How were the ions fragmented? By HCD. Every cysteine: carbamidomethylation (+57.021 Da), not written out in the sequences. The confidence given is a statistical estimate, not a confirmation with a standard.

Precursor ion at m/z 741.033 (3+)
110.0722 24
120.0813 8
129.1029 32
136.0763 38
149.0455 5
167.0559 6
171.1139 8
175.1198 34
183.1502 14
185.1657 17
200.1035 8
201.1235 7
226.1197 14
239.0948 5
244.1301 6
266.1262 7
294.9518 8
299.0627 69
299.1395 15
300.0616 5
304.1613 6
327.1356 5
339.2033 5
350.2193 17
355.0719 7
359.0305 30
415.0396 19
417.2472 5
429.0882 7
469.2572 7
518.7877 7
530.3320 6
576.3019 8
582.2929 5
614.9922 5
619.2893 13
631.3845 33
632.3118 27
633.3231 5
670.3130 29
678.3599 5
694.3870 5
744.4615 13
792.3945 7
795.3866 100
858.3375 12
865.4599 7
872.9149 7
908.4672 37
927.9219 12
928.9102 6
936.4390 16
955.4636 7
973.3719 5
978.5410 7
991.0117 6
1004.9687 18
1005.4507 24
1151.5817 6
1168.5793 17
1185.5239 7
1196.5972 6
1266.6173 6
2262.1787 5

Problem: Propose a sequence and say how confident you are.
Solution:
1. IVHQDQAYDDKIYYFFR (confident)

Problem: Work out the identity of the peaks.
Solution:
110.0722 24 immonium H
120.0813 8 immonium F
129.1029 32 unknown
136.0763 38 immonium Y
149.0455 5 unknown
167.0559 6 unknown
171.1139 8 unknown
175.1198 34 y1
183.1502 14 unknown
185.1657 17 a2
200.1035 8 internal-QA
201.1235 7 unknown
226.1197 14 unknown
239.0948 5 unknown
244.1301 6 internal-DK
266.1262 7 internal-HQ
294.9518 8 unknown
299.0627 69 unknown
299.1395 15 internal-YY-CO
300.0616 5 unknown
304.1613 6 unknown
327.1356 5 internal-YY
339.2033 5 unknown
350.2193 17 b3
355.0719 7 unknown
359.0305 30 unknown
415.0396 19 unknown
417.2472 5 unknown
429.0882 7 unknown
469.2572 7 y3
518.7877 7 y7(2+)
530.3320 6 unknown
576.3019 8 y8(2+)
582.2929 5 unknown
614.9922 5 unknown
619.2893 13 unknown
631.3845 33 unknown
632.3118 27 y4
633.3231 5 unknown
670.3130 29 y15(3+)
678.3599 5 unknown
694.3870 5 unknown
744.4615 13 unknown
792.3945 7 b7
795.3866 100 y5
858.3375 12 unknown
865.4599 7 unknown
872.9149 7 unknown
908.4672 37 y6
927.9219 12 y14-NH3(2+)
928.9102 6 unknown
936.4390 16 y14(2+)
955.4636 7 b8
973.3719 5 unknown
978.5410 7 unknown
991.0117 6 unknown
1004.9687 18 y15(2+)
1005.4507 24 unknown
1151.5817 6 y8
1168.5793 17 unknown
1185.5239 7 b10
1196.5972 6 unknown
1266.6173 6 y9
2262.1787 5 unknown